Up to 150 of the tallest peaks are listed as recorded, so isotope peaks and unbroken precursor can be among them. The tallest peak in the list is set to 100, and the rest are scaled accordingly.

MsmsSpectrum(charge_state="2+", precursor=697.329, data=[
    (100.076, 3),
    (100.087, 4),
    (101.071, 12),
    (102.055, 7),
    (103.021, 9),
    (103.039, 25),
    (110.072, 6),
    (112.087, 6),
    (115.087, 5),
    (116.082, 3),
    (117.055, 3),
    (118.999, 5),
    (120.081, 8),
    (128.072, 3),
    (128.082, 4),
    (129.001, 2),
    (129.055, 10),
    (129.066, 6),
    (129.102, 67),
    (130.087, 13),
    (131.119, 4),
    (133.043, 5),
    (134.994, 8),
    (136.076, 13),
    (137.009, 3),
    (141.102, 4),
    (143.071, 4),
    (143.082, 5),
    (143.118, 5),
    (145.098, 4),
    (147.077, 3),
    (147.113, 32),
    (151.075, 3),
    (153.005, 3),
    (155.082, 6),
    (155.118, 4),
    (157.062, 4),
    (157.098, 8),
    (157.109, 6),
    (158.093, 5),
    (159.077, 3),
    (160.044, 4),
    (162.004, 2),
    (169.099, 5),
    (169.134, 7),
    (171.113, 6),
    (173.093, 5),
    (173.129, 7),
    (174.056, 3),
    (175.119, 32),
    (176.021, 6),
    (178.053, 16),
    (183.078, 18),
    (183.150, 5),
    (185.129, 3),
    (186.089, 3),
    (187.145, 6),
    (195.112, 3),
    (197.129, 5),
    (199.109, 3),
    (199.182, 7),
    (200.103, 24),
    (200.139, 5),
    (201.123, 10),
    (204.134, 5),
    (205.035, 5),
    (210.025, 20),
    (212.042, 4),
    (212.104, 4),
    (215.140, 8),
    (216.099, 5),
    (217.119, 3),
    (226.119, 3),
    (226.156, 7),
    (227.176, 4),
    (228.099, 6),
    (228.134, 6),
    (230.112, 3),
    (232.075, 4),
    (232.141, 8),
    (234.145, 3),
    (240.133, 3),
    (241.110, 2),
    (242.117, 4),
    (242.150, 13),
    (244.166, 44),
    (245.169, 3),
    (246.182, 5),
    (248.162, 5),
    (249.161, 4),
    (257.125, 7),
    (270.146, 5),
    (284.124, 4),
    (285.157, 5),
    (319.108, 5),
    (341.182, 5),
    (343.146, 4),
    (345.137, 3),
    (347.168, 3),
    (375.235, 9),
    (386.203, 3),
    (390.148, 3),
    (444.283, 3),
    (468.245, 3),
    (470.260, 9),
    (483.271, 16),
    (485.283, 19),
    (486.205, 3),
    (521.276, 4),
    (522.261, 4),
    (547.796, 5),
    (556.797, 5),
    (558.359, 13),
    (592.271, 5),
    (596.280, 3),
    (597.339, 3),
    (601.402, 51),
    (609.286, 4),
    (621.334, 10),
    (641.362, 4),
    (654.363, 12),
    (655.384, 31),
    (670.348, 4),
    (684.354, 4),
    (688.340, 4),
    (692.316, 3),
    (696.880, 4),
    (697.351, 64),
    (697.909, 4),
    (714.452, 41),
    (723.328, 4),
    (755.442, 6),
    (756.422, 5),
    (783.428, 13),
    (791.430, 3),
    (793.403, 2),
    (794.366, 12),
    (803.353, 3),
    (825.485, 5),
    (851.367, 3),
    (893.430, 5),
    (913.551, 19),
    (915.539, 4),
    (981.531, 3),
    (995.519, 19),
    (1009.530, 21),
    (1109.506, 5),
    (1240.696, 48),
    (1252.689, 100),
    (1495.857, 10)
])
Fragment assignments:
y_1 +K: 147.11
y_2 +S: 234.15
y_5 +SSN: 522.26
y_6 +S: 609.29
y_7 +N: 723.33
y_8 +A: 794.37
y_9 +V: 893.43
y_11 +TD: 1109.51
b_1 +[Carbamyl]-L: 157.10
b_2 +Q: 285.16
b_3 +T: 386.20
y_1-NH3: 130.09
y_2-NH3: 217.12
a_1: 129.10
parent-H2O++: 688.34
immonium Q: 101.07
Putative peptide: [Carbamyl]-LQTDVANSSSNSK (tentative)

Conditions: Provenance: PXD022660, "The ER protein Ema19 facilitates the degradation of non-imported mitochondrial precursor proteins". The study's record names Chlamydomonas reinhardtii and Saccharomyces cerevisiae. Sample conditions: material: cell lysate; medium: full medium with 2% glucose; extract: GFP-Trap co-immunoprecipitation, on-bead tryptic digest. Proteins were subjected to digestion with trypsin. These spectra were measured on Q Exactive HF. Multiply charged fragments may be listed at their singly charged m/z, since the data were charge-deconvoluted.